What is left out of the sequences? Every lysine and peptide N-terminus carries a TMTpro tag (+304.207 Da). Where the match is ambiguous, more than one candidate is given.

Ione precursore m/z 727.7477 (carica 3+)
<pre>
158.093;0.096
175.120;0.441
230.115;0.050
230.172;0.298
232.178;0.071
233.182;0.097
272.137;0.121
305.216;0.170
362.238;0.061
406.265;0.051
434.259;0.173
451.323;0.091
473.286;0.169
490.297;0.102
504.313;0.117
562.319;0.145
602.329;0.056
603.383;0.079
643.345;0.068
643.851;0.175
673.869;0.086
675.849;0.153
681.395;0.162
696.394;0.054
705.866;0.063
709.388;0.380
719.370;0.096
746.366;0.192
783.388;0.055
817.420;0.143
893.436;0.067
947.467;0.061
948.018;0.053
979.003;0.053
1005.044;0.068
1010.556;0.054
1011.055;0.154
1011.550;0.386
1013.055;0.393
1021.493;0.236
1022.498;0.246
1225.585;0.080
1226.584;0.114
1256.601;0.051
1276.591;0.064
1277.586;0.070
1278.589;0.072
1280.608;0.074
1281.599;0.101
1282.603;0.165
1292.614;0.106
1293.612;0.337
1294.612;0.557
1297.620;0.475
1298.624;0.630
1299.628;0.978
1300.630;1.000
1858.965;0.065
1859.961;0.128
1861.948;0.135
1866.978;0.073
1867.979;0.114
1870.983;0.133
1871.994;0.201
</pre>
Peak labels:
- 158.09: y1-17
- 175.12: y1
- 305.22: cleaved tag
- 362.24: b1
- 473.29: y4
- 490.30: b2
- 602.33: y5
- 603.38: b3
- 817.42: y7
Peptide call: GQLAEKESQEQGLR
Chance of being right: 90%
Next best: -
Elemental formula: C80[13C]14H159N23[15N]4O31
Theoretical neutral mass: 2180.2046 Da
Mass error: +7.6 ppm
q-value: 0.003
Source protein: Huntingtin-interacting protein 1-related protein (Hip1r, Q9JKY5)
Residues whose order the peaks leave open: A4-E7, S8-Q9, Q11-L13

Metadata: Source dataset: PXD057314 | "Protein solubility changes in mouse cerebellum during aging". In terms of species, the sample is from Mus musculus. Recorded for this sample: run type: fraction series; material: cerebellum; fraction: 64. The digesting enzyme was trypsin. The mass spectrometer used was Orbitrap Exploris 480, with HCD as the fragmentation method.